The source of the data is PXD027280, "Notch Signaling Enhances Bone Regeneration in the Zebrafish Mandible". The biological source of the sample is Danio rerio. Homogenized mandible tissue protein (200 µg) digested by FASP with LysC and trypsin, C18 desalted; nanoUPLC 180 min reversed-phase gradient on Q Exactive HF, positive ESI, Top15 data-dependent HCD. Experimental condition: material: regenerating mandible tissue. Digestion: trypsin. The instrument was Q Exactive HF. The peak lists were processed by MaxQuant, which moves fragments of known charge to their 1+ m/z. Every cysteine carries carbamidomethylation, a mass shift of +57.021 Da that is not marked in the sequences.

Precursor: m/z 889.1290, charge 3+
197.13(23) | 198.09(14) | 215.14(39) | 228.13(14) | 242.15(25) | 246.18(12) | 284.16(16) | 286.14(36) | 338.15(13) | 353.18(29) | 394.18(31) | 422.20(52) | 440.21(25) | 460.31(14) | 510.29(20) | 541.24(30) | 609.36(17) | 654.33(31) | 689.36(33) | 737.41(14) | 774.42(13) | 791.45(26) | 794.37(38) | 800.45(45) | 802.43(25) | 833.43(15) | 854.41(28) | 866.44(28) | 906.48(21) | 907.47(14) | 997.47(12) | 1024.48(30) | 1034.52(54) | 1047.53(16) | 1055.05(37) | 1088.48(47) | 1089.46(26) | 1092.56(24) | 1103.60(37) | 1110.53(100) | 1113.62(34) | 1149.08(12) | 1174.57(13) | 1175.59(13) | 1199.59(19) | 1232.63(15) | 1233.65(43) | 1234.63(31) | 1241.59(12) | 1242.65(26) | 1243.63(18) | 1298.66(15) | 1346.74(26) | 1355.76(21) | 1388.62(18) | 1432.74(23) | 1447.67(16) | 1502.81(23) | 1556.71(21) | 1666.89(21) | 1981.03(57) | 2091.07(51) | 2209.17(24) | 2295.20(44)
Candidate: EIQSVQSDIYFLEGQKPQDTIVK - 0.99
Modified residues: none
Monoisotopic mass: 2664.3647 Da
Precursor error: +0.2 ppm
Cleavages seen: 11 of 22
Protein match: Periplakin isoform X1 (ppl, A0AC58IPA3)
Protein positions: 920-942
Protein's organism: Danio rerio
Peak identities: y2 = 246.18 | y4 = 460.31 | y7 = 800.45 | y10 = 1113.62 | y11 = 1242.65 | y12 = 1355.76 | y13 = 1502.81 | y17 = 1981.03 | y18++ = 1055.05 | y20 = 2295.20 | b18 = 2091.07 | b3-H2O = 353.18 | b4-H2O = 440.21 | a2 = 215.14